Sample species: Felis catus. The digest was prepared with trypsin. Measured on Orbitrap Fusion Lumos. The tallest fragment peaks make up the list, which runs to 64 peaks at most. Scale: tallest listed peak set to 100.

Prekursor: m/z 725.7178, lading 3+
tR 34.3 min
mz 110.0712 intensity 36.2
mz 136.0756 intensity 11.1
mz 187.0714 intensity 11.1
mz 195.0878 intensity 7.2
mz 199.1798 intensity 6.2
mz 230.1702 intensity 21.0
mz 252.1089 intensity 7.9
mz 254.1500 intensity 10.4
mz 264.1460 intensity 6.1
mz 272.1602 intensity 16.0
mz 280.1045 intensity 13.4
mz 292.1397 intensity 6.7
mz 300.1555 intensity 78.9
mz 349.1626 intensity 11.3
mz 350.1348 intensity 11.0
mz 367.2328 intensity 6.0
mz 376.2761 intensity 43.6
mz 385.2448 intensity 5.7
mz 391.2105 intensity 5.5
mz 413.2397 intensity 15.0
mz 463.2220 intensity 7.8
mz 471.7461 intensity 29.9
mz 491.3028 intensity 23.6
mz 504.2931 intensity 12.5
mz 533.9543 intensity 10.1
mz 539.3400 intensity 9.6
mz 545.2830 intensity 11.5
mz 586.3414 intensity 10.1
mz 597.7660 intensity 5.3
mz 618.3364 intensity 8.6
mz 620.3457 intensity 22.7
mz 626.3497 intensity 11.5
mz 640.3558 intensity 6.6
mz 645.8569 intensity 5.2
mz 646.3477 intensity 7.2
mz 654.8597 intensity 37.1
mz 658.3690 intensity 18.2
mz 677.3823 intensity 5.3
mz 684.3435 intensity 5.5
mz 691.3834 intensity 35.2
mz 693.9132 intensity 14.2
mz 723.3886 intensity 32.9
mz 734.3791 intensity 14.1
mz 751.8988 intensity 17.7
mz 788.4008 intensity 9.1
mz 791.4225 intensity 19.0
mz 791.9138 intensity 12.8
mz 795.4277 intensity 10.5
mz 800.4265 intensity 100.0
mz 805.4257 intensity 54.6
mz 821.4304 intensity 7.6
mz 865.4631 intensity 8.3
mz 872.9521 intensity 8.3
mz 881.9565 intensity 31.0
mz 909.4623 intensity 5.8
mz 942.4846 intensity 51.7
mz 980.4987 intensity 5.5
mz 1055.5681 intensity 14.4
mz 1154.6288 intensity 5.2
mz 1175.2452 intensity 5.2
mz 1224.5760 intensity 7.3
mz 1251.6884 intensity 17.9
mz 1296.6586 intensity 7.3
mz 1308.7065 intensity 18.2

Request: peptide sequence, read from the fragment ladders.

For precursor m/z 725.7178 and charge 3+: neutral mass 2174.132 Da.

y-ion ladder, read starting at the C-terminus, from H2O plus a proton (19.018):
y1 376.2761: +357.2583 = K(+229.16)
y2 491.3028: +115.0267 = D
y3 620.3457: +129.0429 = E
y4 691.3834: +71.0377 = A
y5 805.4257: +114.0423 = N
y6 942.4846: +137.0589 = H
y7 1055.5681: +113.0835 = L/I
y8 1154.6288: +99.0607 = V
y9 1251.6884: +97.0596 = P
y10 1308.7065: +57.0181 = G
Step from the last y ion to MH+: 866.43 = residues left unassigned

Here is the b series, read from the N-terminus and starting from a proton (1.007):
b 187.0714: +186.0641 = perhaps W, or A + D, or E + G (order unknown)
b 300.1555: +113.0841 = L/I
b 413.2397: +113.0842 = L/I

b 413.2397 plus y 1308.7065 differs from the neutral mass plus two protons by 454.20 = residues left unassigned

So far the sequence reads {186.0641}LL{454.20}GPVLHNAEDK(tmt), with masses in place of the unread parts. Mass does not tell L from I, so L stands for either.

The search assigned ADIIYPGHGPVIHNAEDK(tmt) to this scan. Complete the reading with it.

186.0641: AD, 186.064 by calculation
454.20: YPGH, 454.196 by calculation
Peptide mass: 2174.132 Da (calculated).

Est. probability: 0.99
Fragment assignments: {"imm(H)": 110.0712, "imm(Y)": 136.0756, "b2": 187.0714, "int(GH)": 195.0878, "whole tag": 230.1702, "int(HN)": 252.1089, "int(GPV)": 254.1500, "a3": 272.1602, "int(PGH)": 292.1397, "b3": 300.1555, "int(PGHG)": 349.1626, "int(GPVI)": 367.2328, "y1": 376.2761, "a4": 385.2448, "int(HGPV)": 391.2105, "b4": 413.2397, "y6 2+": 471.7461, "y2": 491.3028, "int(PGHGPV)": 545.2830, "y3": 620.3457, "y9 2+": 626.3497, "y10-H2O 2+": 645.8569, "y10-NH3 2+": 646.3477, "y10 2+": 654.8597, "y4": 691.3834, "y11 2+": 723.3886, "b14-NH3 2+": 734.3791, "y12 2+": 751.8988, "y5-NH3": 788.4008, "y13-H2O 2+": 791.4225, "y13-NH3 2+": 791.9138, "y13 2+": 800.4265, "y5": 805.4257, "y14-H2O 2+": 872.9521, "y14 2+": 881.9565, "y6": 942.4846, "y7": 1055.5681, "y8": 1154.6288, "y9": 1251.6884, "y10": 1308.7065}